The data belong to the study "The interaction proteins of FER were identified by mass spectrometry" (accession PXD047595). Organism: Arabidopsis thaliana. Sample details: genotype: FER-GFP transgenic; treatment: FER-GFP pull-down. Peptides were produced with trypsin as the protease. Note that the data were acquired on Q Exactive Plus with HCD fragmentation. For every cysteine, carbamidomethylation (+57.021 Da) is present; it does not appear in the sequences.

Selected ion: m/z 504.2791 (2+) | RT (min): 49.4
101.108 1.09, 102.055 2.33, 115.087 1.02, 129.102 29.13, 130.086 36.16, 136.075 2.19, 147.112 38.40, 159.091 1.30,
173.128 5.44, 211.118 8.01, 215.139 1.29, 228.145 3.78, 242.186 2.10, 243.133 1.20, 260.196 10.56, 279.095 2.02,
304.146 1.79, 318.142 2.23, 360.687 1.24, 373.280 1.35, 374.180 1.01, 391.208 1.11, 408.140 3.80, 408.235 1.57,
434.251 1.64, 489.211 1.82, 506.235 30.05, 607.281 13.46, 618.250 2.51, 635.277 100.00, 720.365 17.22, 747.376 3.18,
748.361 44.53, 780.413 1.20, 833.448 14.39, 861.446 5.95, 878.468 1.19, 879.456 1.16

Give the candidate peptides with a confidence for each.
ARYDEIIK (confident)

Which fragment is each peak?
101.108 is imm. K | 102.055 is imm. E | 129.102 is y1-H2O | 130.086 is y1-NH3 | 136.075 is imm. Y | 147.112 is y1 | 211.118 is b2-NH3 | 215.139 is EI-CO internal | 228.145 is b2 | 242.186 is y2-H2O | 243.133 is EI internal | 260.196 is y2 | 279.095 is YD internal | 318.142 is b5++ | 373.280 is y3 | 374.180 is b3-NH3 | 391.208 is b3 | 408.140 is YDE internal | 489.211 is b4-NH3 | 506.235 is b4 | 607.281 is a5 | 618.250 is b5-NH3 | 635.277 is b5 | 720.365 is a6 | 748.361 is b6 | 780.413 is y6 | 833.448 is a7 | 861.446 is b7

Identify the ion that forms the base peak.
The m/z 635.277 peak is b5, meaning the first 5 residues (ARYDE), charge 1+.

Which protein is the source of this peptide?
Elongation factor 1-alpha 1 (A1, P0DH99), residues 165 to 172; it is shared, with other genes numbering 2.